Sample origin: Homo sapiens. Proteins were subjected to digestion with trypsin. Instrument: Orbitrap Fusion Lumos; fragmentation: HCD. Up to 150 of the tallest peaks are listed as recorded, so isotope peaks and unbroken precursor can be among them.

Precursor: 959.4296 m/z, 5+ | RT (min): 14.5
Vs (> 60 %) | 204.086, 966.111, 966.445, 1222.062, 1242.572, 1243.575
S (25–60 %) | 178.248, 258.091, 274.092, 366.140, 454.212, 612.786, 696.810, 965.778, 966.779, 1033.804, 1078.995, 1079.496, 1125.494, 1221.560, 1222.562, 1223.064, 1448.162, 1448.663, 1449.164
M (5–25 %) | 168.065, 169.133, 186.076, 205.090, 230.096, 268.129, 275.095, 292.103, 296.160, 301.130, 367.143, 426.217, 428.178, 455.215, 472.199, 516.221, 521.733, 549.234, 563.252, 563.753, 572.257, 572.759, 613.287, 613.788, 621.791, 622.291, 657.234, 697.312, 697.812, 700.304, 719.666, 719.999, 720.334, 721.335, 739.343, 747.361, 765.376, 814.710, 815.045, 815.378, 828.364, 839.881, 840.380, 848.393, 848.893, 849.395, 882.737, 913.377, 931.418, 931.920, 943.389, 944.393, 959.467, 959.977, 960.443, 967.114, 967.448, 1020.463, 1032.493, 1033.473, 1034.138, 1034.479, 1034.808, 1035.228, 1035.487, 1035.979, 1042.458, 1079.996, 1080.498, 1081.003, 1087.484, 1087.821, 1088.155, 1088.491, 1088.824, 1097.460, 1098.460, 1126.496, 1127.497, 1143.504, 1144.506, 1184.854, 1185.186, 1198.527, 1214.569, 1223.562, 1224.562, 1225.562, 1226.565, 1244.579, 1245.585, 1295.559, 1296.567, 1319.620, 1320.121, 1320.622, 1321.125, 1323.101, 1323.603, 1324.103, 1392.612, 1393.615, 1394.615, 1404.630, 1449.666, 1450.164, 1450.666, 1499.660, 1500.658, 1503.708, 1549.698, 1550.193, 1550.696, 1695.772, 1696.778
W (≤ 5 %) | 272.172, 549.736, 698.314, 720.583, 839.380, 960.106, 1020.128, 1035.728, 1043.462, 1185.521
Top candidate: none found
Observed mass: 4792.112 Da